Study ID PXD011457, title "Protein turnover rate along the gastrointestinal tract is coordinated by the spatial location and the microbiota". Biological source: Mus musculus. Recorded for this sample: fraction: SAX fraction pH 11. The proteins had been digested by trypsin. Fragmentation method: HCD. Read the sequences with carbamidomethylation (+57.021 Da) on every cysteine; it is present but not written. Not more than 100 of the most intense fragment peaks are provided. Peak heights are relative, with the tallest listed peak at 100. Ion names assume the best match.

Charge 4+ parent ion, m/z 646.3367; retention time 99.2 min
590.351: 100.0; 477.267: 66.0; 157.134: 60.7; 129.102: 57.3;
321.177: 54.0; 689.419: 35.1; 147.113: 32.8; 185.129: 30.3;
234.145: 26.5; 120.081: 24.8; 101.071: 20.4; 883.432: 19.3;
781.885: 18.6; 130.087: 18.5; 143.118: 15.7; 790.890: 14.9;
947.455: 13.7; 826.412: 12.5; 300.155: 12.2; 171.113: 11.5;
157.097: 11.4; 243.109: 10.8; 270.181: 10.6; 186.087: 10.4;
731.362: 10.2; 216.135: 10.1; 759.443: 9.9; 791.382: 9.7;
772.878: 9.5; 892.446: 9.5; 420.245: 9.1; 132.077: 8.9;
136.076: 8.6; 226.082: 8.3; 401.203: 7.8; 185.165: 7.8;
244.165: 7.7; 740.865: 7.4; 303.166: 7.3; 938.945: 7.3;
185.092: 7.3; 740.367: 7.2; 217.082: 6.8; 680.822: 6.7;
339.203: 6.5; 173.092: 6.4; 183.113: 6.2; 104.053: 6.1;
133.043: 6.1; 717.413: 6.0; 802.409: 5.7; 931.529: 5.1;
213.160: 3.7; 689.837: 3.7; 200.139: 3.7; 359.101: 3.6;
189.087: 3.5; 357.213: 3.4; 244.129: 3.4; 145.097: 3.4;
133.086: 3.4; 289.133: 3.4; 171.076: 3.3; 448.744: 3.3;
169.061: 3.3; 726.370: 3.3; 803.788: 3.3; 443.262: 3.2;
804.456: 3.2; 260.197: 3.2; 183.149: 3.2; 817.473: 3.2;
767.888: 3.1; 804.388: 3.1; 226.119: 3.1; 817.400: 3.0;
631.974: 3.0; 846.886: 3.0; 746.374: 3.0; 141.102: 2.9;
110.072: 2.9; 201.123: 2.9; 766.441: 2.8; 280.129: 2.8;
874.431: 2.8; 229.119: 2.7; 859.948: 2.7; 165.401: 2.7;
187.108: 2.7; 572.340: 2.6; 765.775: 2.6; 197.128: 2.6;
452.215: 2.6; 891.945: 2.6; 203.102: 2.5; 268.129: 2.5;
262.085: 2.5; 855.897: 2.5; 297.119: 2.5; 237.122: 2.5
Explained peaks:
  101.071 imm(Q)
  120.081 imm(F)
  129.102 y1-H2O
  130.087 y1-NH3
  133.043 imm(C(cam))
  143.118 int LG-CO
  145.097 int TA-CO
  147.113 y1
  157.097 int GV
  157.134 a2
  171.113 int LG
  173.092 int TA
  185.092 int TT-H2O
  185.129 b2
  185.165 int VL-CO
  186.087 int AN
  187.108 int VS
  189.087 int DT-CO
  201.123 int LD-CO
  203.102 int TT
  213.160 int VL
  216.135 y2-H2O
  217.082 int DT
  226.119 int GVS-H2O
  229.119 int LD
  234.145 y2
  243.109 int NQ
  244.129 int GVS
  262.085 int TC
  270.181 int VLG
  289.133 int CK
  300.155 b3
  303.166 y3-H2O
  321.177 y3
  357.213 int LGVS
  401.203 b4
  420.245 y4
  477.267 y5
  572.340 y6-H2O
  590.351 y6
  631.974 b17 3+
  689.419 y7
  689.837 b12 2+
  731.362 b13-H2O 2+
  740.367 b13 2+
  740.865 b13 2+ iso1
  781.885 b14-H2O 2+
  790.890 b14 2+
  802.409 b7
  817.400 b15-H2O 2+
  817.473 y8
  826.412 b15 2+
  874.431 b16-H2O 2+
  883.432 b16 2+
  931.529 y9
  938.945 b17-NH3 2+
  947.455 b17 2+
Putative peptide: ALDTCKIERSGFTTANQVLGVSSK
Match probability: 0.99
Modifications: only the fixed ones
Calculated monoisotopic mass: 2581.3170 Da
Precursor mass error: +0.3 ppm
Bonds covered: 16 of 23
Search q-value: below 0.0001
Organism: Mus musculus